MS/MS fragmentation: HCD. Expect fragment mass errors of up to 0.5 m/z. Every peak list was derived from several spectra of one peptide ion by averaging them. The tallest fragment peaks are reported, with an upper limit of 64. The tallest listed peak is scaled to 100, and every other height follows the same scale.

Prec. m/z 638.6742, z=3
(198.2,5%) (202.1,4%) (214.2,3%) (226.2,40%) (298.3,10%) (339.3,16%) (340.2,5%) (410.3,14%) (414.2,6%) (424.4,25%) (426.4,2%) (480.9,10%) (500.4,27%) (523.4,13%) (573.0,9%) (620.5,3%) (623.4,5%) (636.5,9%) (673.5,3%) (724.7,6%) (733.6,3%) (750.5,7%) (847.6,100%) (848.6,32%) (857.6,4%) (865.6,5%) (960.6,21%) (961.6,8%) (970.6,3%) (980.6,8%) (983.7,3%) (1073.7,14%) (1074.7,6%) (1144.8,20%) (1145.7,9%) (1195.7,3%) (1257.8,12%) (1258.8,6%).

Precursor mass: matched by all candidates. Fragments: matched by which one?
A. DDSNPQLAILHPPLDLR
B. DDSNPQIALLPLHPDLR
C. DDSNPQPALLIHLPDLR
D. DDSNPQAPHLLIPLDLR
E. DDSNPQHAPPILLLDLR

Answer: B
b and y ions matched: 9 for A, 11 for B, 4 for C, 2 for D and 3 for E.

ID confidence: high, 99%
Peak identities:
* 202.1 = y3^2
* 414.2 = b4-H2O
* 424.4 = y7^2
* 480.9 = y8^2
* 500.4 = y4
* 573.0 = y10^2
* 750.5 = y6
* 847.6 = y7
* 848.6 = y7 M+1
* 960.6 = y8
* 961.6 = y8 M+1
* 1073.7 = y9
* 1074.7 = y9 M+1
* 1144.8 = y10
* 1145.7 = y10 M+1
* 1257.8 = y11
* 1258.8 = y11 M+1